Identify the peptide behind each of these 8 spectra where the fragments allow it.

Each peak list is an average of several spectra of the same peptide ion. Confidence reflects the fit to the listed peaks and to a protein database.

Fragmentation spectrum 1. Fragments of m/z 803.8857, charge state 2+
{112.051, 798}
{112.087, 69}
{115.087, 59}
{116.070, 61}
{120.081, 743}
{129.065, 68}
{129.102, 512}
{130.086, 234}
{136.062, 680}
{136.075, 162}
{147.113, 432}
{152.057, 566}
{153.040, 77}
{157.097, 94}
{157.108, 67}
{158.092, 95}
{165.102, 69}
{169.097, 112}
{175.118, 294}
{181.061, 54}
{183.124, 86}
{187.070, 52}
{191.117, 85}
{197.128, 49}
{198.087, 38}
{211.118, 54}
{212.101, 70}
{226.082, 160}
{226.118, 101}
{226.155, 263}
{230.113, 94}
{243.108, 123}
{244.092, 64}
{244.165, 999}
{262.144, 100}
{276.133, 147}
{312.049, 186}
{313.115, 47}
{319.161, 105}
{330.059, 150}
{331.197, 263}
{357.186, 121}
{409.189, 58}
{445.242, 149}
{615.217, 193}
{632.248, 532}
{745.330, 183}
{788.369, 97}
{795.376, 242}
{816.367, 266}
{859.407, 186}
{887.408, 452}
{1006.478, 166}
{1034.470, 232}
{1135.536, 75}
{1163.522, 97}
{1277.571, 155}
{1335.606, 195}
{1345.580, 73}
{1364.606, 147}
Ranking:
  RAEC(cam)DLAAFQNSPK - 99%
From protein: Citrate lyase alpha chain (citF, P75726)
Labelled peaks:
| m/z | ion |
|---|---|
| 112.087 | immonium R-NH3 |
| 120.081 | immonium F |
| 129.102 | y1-H2O |
| 130.086 | y1-NH3 |
| 147.113 | y1 |
| 211.118 | b2-NH3 |
| 226.155 | y2-H2O |
| 243.108 | int(QN) |
| 244.165 | y2 |
| 276.133 | int(FQ) |
| 331.197 | y3 |
| 357.186 | b3 |
| 445.242 | y4 |
| 615.217 | b5-NH3 |
| 632.248 | b5 |
| 745.330 | b6 |
| 788.369 | a7 |
| 795.376 | precursor-NH3^2 |
| 816.367 | b7 |
| 859.407 | a8 |
| 887.408 | b8 |
| 1006.478 | a9 |
| 1034.470 | b9 |
| 1345.580 | b12-H2O |

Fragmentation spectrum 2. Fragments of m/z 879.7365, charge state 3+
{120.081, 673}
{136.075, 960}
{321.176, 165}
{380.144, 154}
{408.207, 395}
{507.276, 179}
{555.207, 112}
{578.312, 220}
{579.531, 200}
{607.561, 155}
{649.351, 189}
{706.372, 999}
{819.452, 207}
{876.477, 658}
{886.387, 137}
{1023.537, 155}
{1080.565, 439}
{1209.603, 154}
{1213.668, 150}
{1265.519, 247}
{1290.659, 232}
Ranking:
  QN(deam)GDGVGGSITYDYEGFGIGAAVSSSK - 99%
Labelled peaks:
| m/z | ion |
|---|---|
| 120.081 | immonium F |
| 136.075 | immonium Y |
| 321.176 | y3 |
| 380.144 | int(TYD) |
| 408.207 | y4 |
| 507.276 | y5 |
| 555.207 | b6-NH3 |
| 578.312 | y6 |
| 649.351 | y7 |
| 706.372 | y8 |
| 819.452 | y9 |
| 876.477 | y10 |
| 886.387 | b10 |
| 1023.537 | y11 |
| 1080.565 | y12 |
| 1209.603 | y13 |
| 1265.519 | b13 |

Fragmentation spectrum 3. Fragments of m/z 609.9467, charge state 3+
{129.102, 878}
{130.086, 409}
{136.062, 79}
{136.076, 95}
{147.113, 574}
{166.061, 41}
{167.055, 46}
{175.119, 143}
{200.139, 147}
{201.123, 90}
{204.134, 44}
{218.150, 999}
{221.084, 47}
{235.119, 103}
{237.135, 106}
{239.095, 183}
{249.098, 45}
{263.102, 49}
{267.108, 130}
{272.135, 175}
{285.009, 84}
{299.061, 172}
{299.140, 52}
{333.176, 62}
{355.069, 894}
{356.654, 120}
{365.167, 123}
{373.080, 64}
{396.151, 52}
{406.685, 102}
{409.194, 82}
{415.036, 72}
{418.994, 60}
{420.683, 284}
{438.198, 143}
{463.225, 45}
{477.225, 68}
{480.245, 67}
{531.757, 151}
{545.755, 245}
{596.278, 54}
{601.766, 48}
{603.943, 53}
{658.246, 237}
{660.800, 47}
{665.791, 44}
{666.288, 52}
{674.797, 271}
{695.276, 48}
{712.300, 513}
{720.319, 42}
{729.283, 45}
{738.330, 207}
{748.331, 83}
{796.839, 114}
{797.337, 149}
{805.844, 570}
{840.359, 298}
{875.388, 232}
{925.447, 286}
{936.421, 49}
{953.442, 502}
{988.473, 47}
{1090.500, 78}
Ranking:
  RDHTSDQLHEEFDAK - 99%
From protein: Lysine--tRNA ligase, heat inducible (lysU, P0A8N5)
Labelled peaks:
| m/z | ion |
|---|---|
| 129.102 | y1-H2O |
| 130.086 | y1-NH3 |
| 147.113 | y1 |
| 200.139 | y2-H2O |
| 201.123 | y2-NH3 |
| 218.150 | y2 |
| 249.098 | int(HE-H2O) |
| 263.102 | int(FD) |
| 267.108 | int(HE) |
| 272.135 | b2 |
| 299.140 | b5^2 |
| 333.176 | y3 |
| 356.654 | b6^2 |
| 396.151 | int(HEE) |
| 409.194 | b3 |
| 420.683 | b7^2 |
| 438.198 | y7^2 |
| 477.225 | b8^2 |
| 480.245 | y4 |
| 545.755 | b9^2 |
| 601.766 | b10-NH3^2 |
| 603.943 | precursor-H2O^3 |
| 665.791 | b11-H2O^2 |
| 666.288 | b11-NH3^2 |
| 674.797 | b11^2 |
| 695.276 | b6-NH3 |
| 712.300 | b6 |
| 720.319 | y6-H2O |
| 738.330 | y6 |
| 748.331 | b12^2 |
| 796.839 | b13-H2O^2 |
| 797.337 | b13-NH3^2 |
| 805.844 | b13^2 |
| 840.359 | b7 |
| 875.388 | y7 |
| 925.447 | a8 |
| 936.421 | b8-NH3 |
| 953.442 | b8 |
| 988.473 | y8 |
| 1090.500 | b9 |

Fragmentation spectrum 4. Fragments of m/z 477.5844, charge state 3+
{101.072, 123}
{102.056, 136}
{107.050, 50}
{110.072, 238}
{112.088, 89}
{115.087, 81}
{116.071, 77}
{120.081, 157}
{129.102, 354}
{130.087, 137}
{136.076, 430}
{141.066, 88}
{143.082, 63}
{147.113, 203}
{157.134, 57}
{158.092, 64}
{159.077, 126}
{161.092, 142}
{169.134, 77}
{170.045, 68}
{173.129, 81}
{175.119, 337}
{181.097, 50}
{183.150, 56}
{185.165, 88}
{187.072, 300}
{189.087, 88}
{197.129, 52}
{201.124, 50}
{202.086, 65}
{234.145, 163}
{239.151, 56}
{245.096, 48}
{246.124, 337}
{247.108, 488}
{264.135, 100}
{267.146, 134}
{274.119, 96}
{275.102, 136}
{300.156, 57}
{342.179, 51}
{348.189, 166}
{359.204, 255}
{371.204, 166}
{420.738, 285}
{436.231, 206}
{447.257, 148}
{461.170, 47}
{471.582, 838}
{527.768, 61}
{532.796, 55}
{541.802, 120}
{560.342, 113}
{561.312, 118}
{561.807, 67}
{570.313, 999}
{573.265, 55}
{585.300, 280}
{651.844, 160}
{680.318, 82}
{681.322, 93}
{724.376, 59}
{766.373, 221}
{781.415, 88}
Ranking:
  QYGELVRPEPSR - 99%
From protein: ATP-dependent DNA helicase Rep (rep, P09980)
Labelled peaks:
| m/z | ion |
|---|---|
| 101.072 | a1 |
| 102.056 | immonium E |
| 112.088 | immonium R-NH3 |
| 136.076 | immonium Y |
| 158.092 | y1-NH3 |
| 159.077 | int(GE-CO) |
| 175.119 | y1 |
| 187.072 | int(GE) |
| 264.135 | a2 |
| 274.119 | b2-H2O |
| 275.102 | b2-NH3 |
| 300.156 | int(GEL) |
| 342.179 | y3-NH3 |
| 359.204 | y3 |
| 371.204 | y6^2 |
| 420.738 | y7^2 |
| 461.170 | b4-NH3 |
| 471.582 | precursor-H2O^3 |
| 527.768 | b9-H2O^2 |
| 532.796 | y9-H2O^2 |
| 541.802 | y9^2 |
| 561.312 | y10-H2O^2 |
| 561.807 | y10-H2O^2 isotope |
| 570.313 | y10^2 |
| 573.265 | b5-H2O |
| 585.300 | y5 |
| 651.844 | y11^2 |
| 724.376 | y6-NH3 |

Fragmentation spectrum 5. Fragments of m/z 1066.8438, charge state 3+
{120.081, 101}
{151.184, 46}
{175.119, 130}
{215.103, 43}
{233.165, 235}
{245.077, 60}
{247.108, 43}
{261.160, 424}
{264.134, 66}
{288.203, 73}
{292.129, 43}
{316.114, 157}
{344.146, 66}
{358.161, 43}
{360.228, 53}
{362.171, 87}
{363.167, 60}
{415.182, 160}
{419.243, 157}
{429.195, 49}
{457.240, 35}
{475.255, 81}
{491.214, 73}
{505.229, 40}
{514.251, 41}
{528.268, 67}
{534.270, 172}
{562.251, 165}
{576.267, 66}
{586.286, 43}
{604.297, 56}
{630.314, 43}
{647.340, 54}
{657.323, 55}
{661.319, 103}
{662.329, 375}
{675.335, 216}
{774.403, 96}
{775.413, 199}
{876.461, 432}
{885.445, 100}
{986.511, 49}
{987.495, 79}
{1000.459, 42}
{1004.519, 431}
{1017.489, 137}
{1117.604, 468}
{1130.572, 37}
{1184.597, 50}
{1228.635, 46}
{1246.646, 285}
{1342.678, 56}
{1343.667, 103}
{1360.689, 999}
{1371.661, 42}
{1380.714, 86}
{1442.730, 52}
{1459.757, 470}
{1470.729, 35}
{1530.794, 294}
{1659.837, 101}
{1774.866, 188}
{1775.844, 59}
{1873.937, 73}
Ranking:
  QYAVDFSGDGHINLWDPVDAIGSVANYFK - 60%
Labelled peaks:
| m/z | ion |
|---|---|
| 120.081 | immonium F |
| 264.134 | a2 |
| 292.129 | b2 |
| 363.167 | b3 |
| 457.240 | y3 |
| 885.445 | y8 |
| 1184.597 | y11 |
| 1380.714 | y13 |

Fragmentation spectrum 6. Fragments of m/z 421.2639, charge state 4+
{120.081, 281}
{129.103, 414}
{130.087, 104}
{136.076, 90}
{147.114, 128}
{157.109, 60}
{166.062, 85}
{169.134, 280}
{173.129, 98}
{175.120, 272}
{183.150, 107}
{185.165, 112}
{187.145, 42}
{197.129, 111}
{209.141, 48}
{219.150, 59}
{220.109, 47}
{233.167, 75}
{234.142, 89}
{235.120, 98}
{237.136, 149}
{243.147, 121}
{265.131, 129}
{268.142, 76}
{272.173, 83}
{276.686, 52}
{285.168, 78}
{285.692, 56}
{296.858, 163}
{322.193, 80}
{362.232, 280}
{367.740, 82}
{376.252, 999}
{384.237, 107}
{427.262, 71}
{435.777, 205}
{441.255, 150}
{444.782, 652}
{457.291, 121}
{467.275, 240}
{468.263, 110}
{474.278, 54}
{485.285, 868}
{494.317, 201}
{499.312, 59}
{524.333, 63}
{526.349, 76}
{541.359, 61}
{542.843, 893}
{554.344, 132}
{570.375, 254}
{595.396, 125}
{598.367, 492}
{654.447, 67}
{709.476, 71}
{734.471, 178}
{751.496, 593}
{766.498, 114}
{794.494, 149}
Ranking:
  QRVTIPVHPIIRPR - 99%
From protein: PF03932 family protein CutC (cutC, P67826)
Labelled peaks:
| m/z | ion |
|---|---|
| 157.109 | y1-H2O |
| 169.134 | int(PV-CO) |
| 175.120 | y1 |
| 197.129 | int(PV) |
| 209.141 | int(VH-CO) |
| 234.142 | b4-H2O^2 |
| 235.120 | int(HP) |
| 237.136 | int(VH) |
| 243.147 | b4^2 |
| 268.142 | b2-NH3 |
| 272.173 | y2 |
| 285.168 | b2 |
| 296.858 | y7^3 |
| 362.232 | y9^3 |
| 367.740 | y6-NH3^2 |
| 376.252 | y6^2 |
| 384.237 | b3 |
| 444.782 | y7^2 |
| 457.291 | a4 |
| 467.275 | b4-H2O |
| 468.263 | b4-NH3 |
| 485.285 | b4 |
| 494.317 | y8^2 |
| 524.333 | y4-NH3 |
| 541.359 | y4 |
| 542.843 | y9^2 |
| 570.375 | a5 |
| 598.367 | b5 |
| 654.447 | y5 |
| 734.471 | y6-NH3 |
| 751.496 | y6 |
| 766.498 | a7 |
| 794.494 | b7 |

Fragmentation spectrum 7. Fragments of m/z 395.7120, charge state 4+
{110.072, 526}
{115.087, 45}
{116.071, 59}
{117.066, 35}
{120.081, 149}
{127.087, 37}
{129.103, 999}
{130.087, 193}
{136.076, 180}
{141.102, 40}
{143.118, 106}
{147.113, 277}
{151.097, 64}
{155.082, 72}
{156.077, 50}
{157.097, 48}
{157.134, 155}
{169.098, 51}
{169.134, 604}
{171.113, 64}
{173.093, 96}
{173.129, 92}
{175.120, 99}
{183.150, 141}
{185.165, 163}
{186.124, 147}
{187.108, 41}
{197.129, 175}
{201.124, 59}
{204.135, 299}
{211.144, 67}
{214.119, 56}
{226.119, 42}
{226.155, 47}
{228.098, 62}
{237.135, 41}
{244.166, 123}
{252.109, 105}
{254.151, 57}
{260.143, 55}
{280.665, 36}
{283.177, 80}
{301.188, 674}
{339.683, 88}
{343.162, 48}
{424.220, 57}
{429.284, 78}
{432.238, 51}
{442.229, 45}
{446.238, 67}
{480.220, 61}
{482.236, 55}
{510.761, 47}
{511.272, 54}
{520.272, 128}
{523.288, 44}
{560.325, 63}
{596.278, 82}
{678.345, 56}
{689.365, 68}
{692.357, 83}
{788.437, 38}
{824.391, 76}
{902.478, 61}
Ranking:
  PVGSTVHNVEMKPGK - 99%
From protein: Large ribosomal subunit protein uL2 (rplB, P60422)
Labelled peaks:
| m/z | ion |
|---|---|
| 110.072 | immonium H |
| 127.087 | int(PG-CO) |
| 129.103 | y1-H2O |
| 130.087 | y1-NH3 |
| 147.113 | y1 |
| 151.097 | y3^2 |
| 155.082 | int(PG) |
| 157.097 | int(VG) |
| 169.134 | a2 |
| 173.129 | int(TV-CO) |
| 186.124 | y2-H2O |
| 187.108 | y2-NH3 |
| 197.129 | b2 |
| 201.124 | int(TV) |
| 204.135 | y2 |
| 214.119 | int(NV) |
| 226.155 | a3 |
| 237.135 | int(VH) |
| 252.109 | int(HN) |
| 254.151 | b3 |
| 260.143 | int(MK) |
| 280.665 | y5^2 |
| 283.177 | y3-H2O |
| 301.188 | y3 |
| 339.683 | b7^2 |
| 343.162 | int(NVE) |
| 424.220 | b5-H2O |
| 429.284 | y4 |
| 442.229 | b5 |
| 446.238 | b9^2 |
| 480.220 | int(HNVE) |
| 510.761 | b10^2 |
| 511.272 | y9-H2O^2 |
| 520.272 | y9^2 |
| 523.288 | b6-H2O |
| 560.325 | y5 |
| 689.365 | y6 |
| 692.357 | y13^2 |
| 788.437 | y7 |
| 902.478 | y8 |

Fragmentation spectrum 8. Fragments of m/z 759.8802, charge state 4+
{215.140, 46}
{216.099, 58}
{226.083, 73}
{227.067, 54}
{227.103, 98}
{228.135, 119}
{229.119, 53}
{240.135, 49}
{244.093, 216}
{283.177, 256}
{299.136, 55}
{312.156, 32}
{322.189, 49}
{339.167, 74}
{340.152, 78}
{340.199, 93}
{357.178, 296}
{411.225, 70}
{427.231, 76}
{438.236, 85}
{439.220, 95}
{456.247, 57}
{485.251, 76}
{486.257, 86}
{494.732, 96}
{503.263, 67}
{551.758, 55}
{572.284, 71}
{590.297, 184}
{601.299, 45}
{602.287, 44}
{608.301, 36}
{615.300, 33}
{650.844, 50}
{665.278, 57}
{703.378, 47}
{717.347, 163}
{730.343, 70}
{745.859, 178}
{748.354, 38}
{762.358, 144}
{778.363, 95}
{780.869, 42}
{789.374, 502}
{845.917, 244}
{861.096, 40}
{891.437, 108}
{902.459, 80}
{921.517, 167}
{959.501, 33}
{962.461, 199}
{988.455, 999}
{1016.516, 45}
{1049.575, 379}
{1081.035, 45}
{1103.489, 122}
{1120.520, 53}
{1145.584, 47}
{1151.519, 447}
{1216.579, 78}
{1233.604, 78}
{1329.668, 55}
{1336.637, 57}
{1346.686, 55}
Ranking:
  QDLVYEKEDLLISGPGKYPEYNFYR - 99%
From protein: NADH-quinone oxidoreductase subunit I (nuoI, P0AFD6)
Labelled peaks:
| m/z | ion |
|---|---|
| 216.099 | a2 |
| 226.083 | b2-H2O |
| 227.067 | b2-NH3 |
| 227.103 | int(PE) |
| 229.119 | int(DL) |
| 244.093 | b2 |
| 283.177 | int(PGK) |
| 299.136 | int(SGPG) |
| 339.167 | b3-H2O |
| 340.152 | b3-NH3 |
| 340.199 | int(GPGK) |
| 357.178 | b3 |
| 438.236 | b4-H2O |
| 439.220 | b4-NH3 |
| 456.247 | b4 |
| 485.251 | y3 |
| 486.257 | int(KEDL) |
| 494.732 | y7^2 |
| 551.758 | b9-H2O^2 |
| 601.299 | b5-H2O |
| 602.287 | b5-NH3 |
| 608.301 | b10-H2O^2 |
| 717.347 | y11^2 |
| 730.343 | b6-H2O |
| 745.859 | y12^2 |
| 748.354 | b6 |
| 762.358 | y5 |
| 780.869 | y13-NH3^2 |
| 789.374 | y13^2 |
| 845.917 | y14^2 |
| 861.096 | y21^3 |
| 902.459 | y15^2 |
| 988.455 | y7 |
| 1016.516 | y17^2 |
| 1081.035 | y18^2 |
| 1103.489 | b9-NH3 |
| 1120.520 | b9 |
| 1151.519 | y8 |
| 1216.579 | b10-NH3 |
| 1233.604 | b10 |
| 1329.668 | b11-NH3 |
| 1336.637 | y10 |
| 1346.686 | b11 |

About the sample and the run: This one is from Escherichia coli. Ions fragmented via HCD.